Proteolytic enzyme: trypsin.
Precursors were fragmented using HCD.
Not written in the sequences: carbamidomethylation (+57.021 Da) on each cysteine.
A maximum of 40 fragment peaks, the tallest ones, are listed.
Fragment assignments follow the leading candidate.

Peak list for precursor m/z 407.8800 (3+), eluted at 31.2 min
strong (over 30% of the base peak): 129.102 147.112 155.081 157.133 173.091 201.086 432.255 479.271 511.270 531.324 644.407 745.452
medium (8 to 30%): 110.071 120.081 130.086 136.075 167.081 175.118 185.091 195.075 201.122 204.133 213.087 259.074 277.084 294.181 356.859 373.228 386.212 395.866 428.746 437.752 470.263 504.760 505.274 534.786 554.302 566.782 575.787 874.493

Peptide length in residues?
The peptide has 10 residues.

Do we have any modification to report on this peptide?
Yes. What should be reported: oxidation on M3.

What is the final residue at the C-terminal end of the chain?
Lysine [K].

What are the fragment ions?
173.091 → a2
129.102 → y1-H2O
511.270 → y8²⁺
745.452 → y6
531.324 → y4
201.086 → b2
147.112 → y1
479.271 → y8-CH4SO²⁺
644.407 → y5
432.255 → y3
130.086 → y1-NH3
566.782 → y9-H2O²⁺
428.746 → y7-H2O²⁺
259.074 → int(EM(+15.99)-H2O)
874.493 → y7
437.752 → y7²⁺
277.084 → int(EM(+15.99))
575.787 → y9²⁺
373.228 → y6²⁺

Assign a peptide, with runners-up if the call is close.
AEM(+15.99)ETLVREK
Match confidence: highly likely
Alternatives: -

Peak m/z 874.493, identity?
The peak at m/z 874.493 is the ion y7, which here means the last 7 residues (ETLVREK), charge 1+.

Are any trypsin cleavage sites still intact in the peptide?
The enzyme failed to cut after R8, giving a count of 1.

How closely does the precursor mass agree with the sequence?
+9.1 ppm, based on a calculated m/z of 407.8763.